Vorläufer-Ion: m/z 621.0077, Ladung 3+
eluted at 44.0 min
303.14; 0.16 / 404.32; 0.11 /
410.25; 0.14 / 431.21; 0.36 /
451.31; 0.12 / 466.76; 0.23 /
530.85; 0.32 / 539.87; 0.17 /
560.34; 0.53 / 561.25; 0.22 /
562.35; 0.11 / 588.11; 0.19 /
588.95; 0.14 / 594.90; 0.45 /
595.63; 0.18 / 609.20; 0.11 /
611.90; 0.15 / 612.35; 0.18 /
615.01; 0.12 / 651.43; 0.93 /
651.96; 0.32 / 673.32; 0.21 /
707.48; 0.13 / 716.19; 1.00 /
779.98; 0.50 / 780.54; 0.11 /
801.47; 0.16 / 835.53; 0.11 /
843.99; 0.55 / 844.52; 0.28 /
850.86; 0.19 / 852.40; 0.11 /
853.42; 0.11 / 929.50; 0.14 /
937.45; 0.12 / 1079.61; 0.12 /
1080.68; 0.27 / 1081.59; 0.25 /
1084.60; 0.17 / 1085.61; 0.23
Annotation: 303.14 y2, 410.25 b4^2+, 431.21 y3, 466.76 b5^2+, 530.85 b6^2+, 560.34 y4, 594.90 b7^2+, 615.01 prec-H2O^3+, 651.43 b8^2+, 673.32 y5, 716.19 b9^2+, 779.98 b10^2+, 801.47 y6 or b4-H2O, 843.99 b11^2+, 929.50 y7
Interpretation: K[+304.2071]QEELQQLEQQR
Probability: 0.80
Also possible: [+304.2071]-KQEELQQLEQQR, 0.15
Too few site-determining ions to place the modification firmly.
Protein's organism: Homo sapiens

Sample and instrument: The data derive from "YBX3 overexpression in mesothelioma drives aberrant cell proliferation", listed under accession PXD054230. The analysed material came from Homo sapiens. Sample details: material: cultured cells; mixed conditions: mesothelioma patient-derived cell lines 7T, 8T, 13T and healthy primary control cells. The enzyme used for digestion was trypsin. Fragmentation was carried out by CID, with Orbitrap Fusion Lumos as the instrument. Expect fragment mass errors of up to 0.5 m/z.